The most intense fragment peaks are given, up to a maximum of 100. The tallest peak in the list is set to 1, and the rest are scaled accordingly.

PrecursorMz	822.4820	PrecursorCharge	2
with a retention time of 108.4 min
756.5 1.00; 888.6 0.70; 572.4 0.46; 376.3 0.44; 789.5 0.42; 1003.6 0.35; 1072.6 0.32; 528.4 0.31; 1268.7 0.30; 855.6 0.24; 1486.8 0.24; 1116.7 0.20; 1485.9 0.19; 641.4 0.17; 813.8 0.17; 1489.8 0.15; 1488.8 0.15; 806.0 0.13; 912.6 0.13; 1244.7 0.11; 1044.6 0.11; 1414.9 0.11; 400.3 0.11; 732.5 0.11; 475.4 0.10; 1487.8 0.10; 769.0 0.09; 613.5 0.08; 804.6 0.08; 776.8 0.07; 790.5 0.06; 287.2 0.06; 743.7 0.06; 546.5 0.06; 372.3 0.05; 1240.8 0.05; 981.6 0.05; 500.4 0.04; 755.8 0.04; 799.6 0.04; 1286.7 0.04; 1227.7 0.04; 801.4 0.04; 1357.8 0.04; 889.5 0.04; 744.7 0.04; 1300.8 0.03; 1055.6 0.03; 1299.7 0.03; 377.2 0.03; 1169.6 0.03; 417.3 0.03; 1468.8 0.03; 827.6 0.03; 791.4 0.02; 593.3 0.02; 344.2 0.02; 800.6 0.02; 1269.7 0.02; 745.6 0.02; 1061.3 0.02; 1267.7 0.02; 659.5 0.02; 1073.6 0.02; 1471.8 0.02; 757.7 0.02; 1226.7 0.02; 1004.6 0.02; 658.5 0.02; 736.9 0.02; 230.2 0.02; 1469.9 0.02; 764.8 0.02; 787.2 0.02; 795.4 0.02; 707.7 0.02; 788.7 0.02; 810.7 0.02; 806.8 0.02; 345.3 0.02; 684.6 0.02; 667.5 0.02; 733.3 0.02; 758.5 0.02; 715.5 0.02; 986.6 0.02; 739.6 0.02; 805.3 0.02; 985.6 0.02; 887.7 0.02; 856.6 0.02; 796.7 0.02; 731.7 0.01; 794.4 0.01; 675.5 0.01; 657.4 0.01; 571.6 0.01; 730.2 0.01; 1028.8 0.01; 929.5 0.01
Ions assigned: y1 +K(+229.16) at 376.3 | y2 +V at 475.4 | y3 +P at 572.4 | y4 +C(+57.02) at 732.5 | y5 +G at 789.5 | y6 +V at 888.6 | y7 +D at 1003.6 | y8 +I at 1116.7 | y9 +Q at 1244.7 | y10 +L at 1357.8 | b1 +(+229.16)-G at 287.2 | b2 +L at 400.3 | b3 +Q at 528.4 | b4 +I at 641.4 | b5 +D at 756.5 | b6 +V at 855.6 | b7 +G at 912.6 | b8 +C(+57.02) at 1072.6 | b9 +P at 1169.6 | b10 +V at 1268.7 | y9-18 at 1226.7 | y9-17 at 1227.7 | b8-17 at 1055.6 | a2 at 372.3 | a3 at 500.4 | a4 at 613.5 | a6 at 827.6 | a8 at 1044.6 | a10 at 1240.8 | prec-18(2+) at 813.8 | y1 isotope at 377.2 | y4 isotope at 733.3 | b5 isotope at 757.7 | y5 isotope at 790.5 | b6 isotope at 856.6 | y6 isotope at 889.5 | y7 isotope at 1004.6 | b8 isotope at 1073.6 | b10 isotope at 1269.7
Peptide matches:
* (+229.16)-GLQIDVGC(+57.02)PVK(+229.16), 99%
Mods: a TMT 6/10/11-plex tag on the N-terminus, carbamidomethylation on C8 and a TMT 6/10/11-plex tag on K11 | Chemical formula: C67[13C]8H128N16[15N]2O20S | Theoretical neutral mass: 1642.9482 Da | Error: +0.8 ppm | Protein: Ubiquitin carboxyl-terminal hydrolase CYLD (CYLD, Q9NQC7) | Residues: 122-132 | Protein's organism: Homo sapiens | Precursor neutral mass: 1642.949 Da

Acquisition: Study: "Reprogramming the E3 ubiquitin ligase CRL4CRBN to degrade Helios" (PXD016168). Organism: Homo sapiens. Sample conditions: run type: fraction series; strain: Jurkat; material: cells; health: T-cell acute lymphoblastic leukemia cell line; time: 4 hours; tmt channels: vehicle (DMSO) x3, ALV1 1 µM, ALV2 1 µM; fraction: 9. Protease for the digest: trypsin. The peptide ions were fragmented by CID; the mass spectrometer was Orbitrap Fusion Lumos. Fragment tolerance: 0.5 m/z.